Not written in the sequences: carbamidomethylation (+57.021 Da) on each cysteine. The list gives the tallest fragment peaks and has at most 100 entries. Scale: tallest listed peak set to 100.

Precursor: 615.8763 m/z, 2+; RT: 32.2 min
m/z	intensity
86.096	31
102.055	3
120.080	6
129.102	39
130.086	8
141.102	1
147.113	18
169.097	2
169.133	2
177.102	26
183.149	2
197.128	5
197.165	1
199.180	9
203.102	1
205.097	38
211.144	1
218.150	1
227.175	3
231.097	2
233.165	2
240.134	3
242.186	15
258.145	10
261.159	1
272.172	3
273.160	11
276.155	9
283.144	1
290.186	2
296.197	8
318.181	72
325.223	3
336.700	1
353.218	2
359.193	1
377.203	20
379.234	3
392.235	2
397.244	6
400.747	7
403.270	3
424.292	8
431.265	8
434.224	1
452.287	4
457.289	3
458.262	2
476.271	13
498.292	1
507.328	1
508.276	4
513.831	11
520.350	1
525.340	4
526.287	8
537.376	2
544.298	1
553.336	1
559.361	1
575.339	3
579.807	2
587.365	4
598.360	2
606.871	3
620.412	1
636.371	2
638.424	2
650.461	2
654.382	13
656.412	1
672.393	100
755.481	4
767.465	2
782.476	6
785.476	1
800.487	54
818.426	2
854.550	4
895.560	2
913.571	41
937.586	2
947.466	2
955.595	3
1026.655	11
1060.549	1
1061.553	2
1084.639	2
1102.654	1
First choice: GFIIKPVVTEK
Est. probability: 0.99
Elemental formula: C59H99N13O15
Calculated mass: 1229.7384 Da
Bond coverage: 10 of 10
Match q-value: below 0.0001
Order not fixed by the main ion series: none
Annotation:
imm. L/I: 86.10
imm. E: 102.06
imm. F: 120.08
y1-H2O: 129.10
y1-NH3: 130.09
y1: 147.11
int. PV-CO: 169.13
a2: 177.10
int. PV: 197.13
int. II-CO: 199.18
int. TE-CO: 203.10
b2: 205.10
int. II: 227.18
int. TE: 231.10
int. FI-CO: 233.17
int. IK: 242.19
y2-H2O: 258.15
int. FI: 261.16
y2: 276.16
a3: 290.19
int. PVV: 296.20
b3: 318.18
int. KPV: 325.22
y6++: 336.70
y3-H2O: 359.19
y3: 377.20
y7-NH3++: 392.24
int. PVVT: 397.24
y7++: 400.75
a4: 403.27
int. KPVV: 424.29
b4: 431.27
y8++: 457.29
y4-H2O: 458.26
y4: 476.27
y9++: 513.83
int. PVVTE: 526.29
b5: 559.36
y5: 575.34
y10++: 587.37
prec-H2O++: 606.87
y6-H2O: 654.38
b6: 656.41
y6: 672.39
b7: 755.48
y7-H2O: 782.48
y7: 800.49
b8: 854.55
y8-H2O: 895.56
y8: 913.57
b9-H2O: 937.59
b9: 955.60
y9: 1026.66
b10: 1084.64
Likely interfering peptide: APLEGDVITDAK, charge 2, m/z 614.82; its peaks: b2 169.10, y2 218.15, y4 434.22, y8 818.43, y9 947.47, y10 1060.55

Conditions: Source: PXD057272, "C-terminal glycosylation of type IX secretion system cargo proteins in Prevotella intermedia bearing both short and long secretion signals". Sample species: Prevotella intermedia ATCC 25611 = DSM 20706. The sample: strain: ATCC 25611; medium: brain-heart infusion and tryptic soy broth with hemin, vitamin K and cysteine; time: 24 h growth. Digestion: trypsin. Instrument used: Orbitrap Fusion Lumos.